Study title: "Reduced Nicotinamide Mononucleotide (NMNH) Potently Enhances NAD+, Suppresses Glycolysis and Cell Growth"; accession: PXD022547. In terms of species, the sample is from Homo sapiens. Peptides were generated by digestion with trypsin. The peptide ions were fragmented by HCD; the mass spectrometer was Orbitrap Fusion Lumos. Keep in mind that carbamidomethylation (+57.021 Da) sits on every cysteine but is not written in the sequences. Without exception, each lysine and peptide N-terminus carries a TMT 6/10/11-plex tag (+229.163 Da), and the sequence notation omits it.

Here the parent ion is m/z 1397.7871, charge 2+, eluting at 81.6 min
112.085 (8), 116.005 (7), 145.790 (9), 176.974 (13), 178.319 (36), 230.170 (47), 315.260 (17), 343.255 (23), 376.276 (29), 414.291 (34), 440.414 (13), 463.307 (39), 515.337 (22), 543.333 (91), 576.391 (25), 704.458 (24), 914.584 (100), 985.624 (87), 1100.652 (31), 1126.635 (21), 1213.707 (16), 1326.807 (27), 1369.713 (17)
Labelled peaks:
| m/z | ion |
|---|---|
| 376.28 | y1 |
| 463.31 | y2 |
| 576.39 | y3 |
| 704.46 | y4 |
| 914.58 | y6 |
| 985.62 | y7 |
| 1100.65 | y8 |
| 1326.81 | y10 |
| 1126.64 | y19(2+) |
| 343.26 | b1 |
| 414.29 | b2 |
| 543.33 | b3 |
| 315.26 | a1 |
| 515.34 | a3 |
| 230.17 | intact tag |
Possible identities:
* LAEPQSQGNSQVLLDAPIQLSK	0.99
Modifications: only the fixed ones | Molecular formula: C117[13C]8H210N30[15N]2O39 | Theoretical neutral mass: 2793.5642 Da | Mass error: -1.6 ppm | Matched intensity: 84% | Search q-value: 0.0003 | Residues whose order the peaks leave open: P4-V12, P17-I18